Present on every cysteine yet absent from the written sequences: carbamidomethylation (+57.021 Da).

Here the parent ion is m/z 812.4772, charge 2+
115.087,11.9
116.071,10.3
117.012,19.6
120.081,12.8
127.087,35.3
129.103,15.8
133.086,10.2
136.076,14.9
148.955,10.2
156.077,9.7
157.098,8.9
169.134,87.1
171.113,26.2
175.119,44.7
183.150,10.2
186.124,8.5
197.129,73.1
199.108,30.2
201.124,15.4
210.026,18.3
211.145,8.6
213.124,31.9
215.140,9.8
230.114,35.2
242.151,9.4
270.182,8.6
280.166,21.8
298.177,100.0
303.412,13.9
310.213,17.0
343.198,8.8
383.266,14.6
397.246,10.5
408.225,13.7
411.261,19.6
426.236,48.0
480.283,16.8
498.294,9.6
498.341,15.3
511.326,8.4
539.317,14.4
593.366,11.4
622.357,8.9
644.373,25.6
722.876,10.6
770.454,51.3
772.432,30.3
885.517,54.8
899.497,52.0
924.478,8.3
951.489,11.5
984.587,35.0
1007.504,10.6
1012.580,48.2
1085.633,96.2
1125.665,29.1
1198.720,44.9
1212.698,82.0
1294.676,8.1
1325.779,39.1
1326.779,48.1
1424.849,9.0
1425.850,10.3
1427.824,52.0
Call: PVTQITVLQGAIRDL
Assignment confidence: confident, 99%
Bonds covered: 8 of 14 | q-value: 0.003 | From protein: Uncharacterized protein (NITINOP_1000, A0A0S4KNN6) | Species: Candidatus Nitrospira | Residues the ladder does not order: P1-V2, G10-L15
Peak identities: [(644.373, "y6"), (772.432, "y7"), (885.517, "y8"), (984.587, "y9"), (1085.633, "y10"), (1198.720, "y11"), (1326.779, "y12"), (1427.824, "y13"), (197.129, "b2"), (298.177, "b3"), (426.236, "b4"), (539.317, "b5"), (280.166, "b3-H2O"), (408.225, "b4-H2O"), (622.357, "b6-H2O"), (169.134, "a2"), (270.182, "a3"), (511.326, "a5"), (201.124, "VT internal"), (215.140, "IT internal"), (230.114, "TQ internal"), (242.151, "QI internal"), (343.198, "TQI internal")]
Probably mixed in: TPVISLLEGNTPLIR (2+), giving y1 175.119, b2 199.108, b4 411.261, b5 498.294, y4 498.341, y7 770.454, y8 899.497, y9 1012.580, y10 1125.665, y11 1212.698, y12 1325.779, y13 1424.849

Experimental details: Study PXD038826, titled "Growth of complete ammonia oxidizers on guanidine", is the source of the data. Sample source (organism): Candidatus Nitrospira inopinata. Peptides were produced with trypsin as the protease. The mass spectrometer used was Q Exactive HF, with HCD as the fragmentation method.